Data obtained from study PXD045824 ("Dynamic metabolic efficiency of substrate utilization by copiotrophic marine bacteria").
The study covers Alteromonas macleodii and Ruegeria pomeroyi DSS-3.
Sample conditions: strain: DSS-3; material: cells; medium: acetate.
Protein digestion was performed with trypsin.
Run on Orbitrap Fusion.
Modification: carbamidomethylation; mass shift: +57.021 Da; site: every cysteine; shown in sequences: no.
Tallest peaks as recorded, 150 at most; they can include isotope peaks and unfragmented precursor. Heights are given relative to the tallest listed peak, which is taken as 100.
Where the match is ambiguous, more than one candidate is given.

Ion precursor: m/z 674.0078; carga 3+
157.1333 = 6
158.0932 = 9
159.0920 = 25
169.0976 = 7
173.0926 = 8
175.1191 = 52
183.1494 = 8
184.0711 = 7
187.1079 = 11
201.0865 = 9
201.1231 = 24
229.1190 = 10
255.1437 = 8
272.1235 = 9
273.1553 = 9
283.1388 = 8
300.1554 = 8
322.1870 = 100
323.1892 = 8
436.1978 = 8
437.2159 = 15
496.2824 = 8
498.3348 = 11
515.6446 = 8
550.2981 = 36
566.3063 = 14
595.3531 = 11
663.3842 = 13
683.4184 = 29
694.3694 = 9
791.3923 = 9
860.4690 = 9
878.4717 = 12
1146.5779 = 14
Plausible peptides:
1. GGSVWAEAVDGLNTLIDFR (90%)
Calculated monoisotopic mass: 2019.0062 Da
Mass error: -2.3 ppm
Intensity explained: 76%
Backbone bonds with an ion: 7 of 18
Protein match: GTPase Obg (obg, Q5LRY4)
Organism: Ruegeria pomeroyi
Observed mass: 2019.002 Da
Order not fixed by the main ion series: G1-G11, N13-T14
Assigned peaks: 158.0932 y1-NH3, 159.0920 imm. W, 169.0976 internal SV-H2O, 173.0926 internal AE-CO, 175.1191 y1, 184.0711 b3-H2O, 187.1079 internal SV, 201.0865 internal AE, 201.1231 internal ID-CO, 229.1190 internal ID, 272.1235 internal AEA, 283.1388 b4-H2O, 300.1554 internal EAV, 322.1870 y2, 323.1892 y2 iso1, 437.2159 y3, 496.2824 y8(2+), 550.2981 y4, 663.3842 y5, 860.4690 y7-H2O, 878.4717 y7, 1146.5779 y10-NH3